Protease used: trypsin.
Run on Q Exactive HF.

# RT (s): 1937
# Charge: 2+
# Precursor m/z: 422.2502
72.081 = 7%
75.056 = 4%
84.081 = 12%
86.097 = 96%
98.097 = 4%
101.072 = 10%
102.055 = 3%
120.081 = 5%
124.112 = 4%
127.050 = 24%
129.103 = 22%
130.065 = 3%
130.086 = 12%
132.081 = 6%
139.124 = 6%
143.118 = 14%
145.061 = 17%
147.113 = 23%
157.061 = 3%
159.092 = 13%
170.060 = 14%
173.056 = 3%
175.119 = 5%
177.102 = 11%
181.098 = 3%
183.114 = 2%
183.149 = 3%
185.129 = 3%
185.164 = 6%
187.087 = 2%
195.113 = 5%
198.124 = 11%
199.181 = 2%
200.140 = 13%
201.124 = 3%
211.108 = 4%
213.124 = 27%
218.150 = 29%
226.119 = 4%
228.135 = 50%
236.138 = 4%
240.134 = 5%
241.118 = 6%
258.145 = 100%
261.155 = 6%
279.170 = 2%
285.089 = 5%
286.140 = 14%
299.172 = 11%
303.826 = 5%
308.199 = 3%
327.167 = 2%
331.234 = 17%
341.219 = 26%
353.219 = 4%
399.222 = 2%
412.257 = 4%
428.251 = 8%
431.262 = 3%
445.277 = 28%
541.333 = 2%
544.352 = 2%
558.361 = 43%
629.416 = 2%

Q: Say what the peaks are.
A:
147.11: y1+
218.15: y2+
331.23: y3+
445.28: y4+
558.36: y5+
173.06: b1+
286.14: b2+
399.22: b3+
129.10: y1-H2O+
130.09: y1-NH3+
200.14: y2-H2O+
201.12: y2-NH3+
428.25: y4-NH3+
541.33: y5-NH3+
145.06: a1+
258.15: a2+
185.13: int LA
228.14: int IN
299.17: int NLA
341.22: int LIN
412.26: int INLA
84.08: K-NH3 immonium
86.10: L/I immonium

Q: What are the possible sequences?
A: [Carbamidomethyl]-DLINLAK (prob. 85%); else something unlisted (prob. 15%)

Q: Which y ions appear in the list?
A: y1, y2, y3, y4 and y5.